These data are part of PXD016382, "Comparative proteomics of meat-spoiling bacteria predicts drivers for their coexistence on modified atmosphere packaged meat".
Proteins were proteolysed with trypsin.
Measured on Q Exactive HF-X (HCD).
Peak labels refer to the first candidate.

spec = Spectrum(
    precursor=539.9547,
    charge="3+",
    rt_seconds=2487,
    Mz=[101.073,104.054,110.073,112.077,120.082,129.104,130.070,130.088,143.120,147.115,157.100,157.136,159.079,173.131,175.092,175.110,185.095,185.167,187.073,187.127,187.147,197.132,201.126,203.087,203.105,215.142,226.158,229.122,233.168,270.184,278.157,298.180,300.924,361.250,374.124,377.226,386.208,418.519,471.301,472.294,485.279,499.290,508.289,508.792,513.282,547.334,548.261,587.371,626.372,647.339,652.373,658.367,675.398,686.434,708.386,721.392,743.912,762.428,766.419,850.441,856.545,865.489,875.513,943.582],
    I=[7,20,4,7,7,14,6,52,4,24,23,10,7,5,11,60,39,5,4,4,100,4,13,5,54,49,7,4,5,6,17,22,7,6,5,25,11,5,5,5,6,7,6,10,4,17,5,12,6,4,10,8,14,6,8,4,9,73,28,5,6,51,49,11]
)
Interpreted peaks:
104.054	Imm-M
129.104	y_1-H2O
130.088	y_1-NH3
147.115	y_1
175.092	a_2
203.087	b_2
472.294	y_9++
587.371	y_5
686.434	y_6
708.386	y_13++
743.912	y_14++
856.545	y_8
943.582	y_9
Putative IDs:
1. MADEEVSGLVAVNRK | fairly high, 90%
Chemical formula: C67H116N20O24S
Calculated mass: 1616.8192 Da
Precursor mass error: +14.2 ppm
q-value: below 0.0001
Measured neutral mass: 1616.842 Da
Residues whose order the peaks leave open: D3-V6, G8-L9, A11-R14
Probably mixed in: TTLSQGIVMK [z=2] - b_2 203.105, y_2 278.157, y_3 377.226, y_5 547.334, y_6 675.398, y_7 762.428, y_8 875.513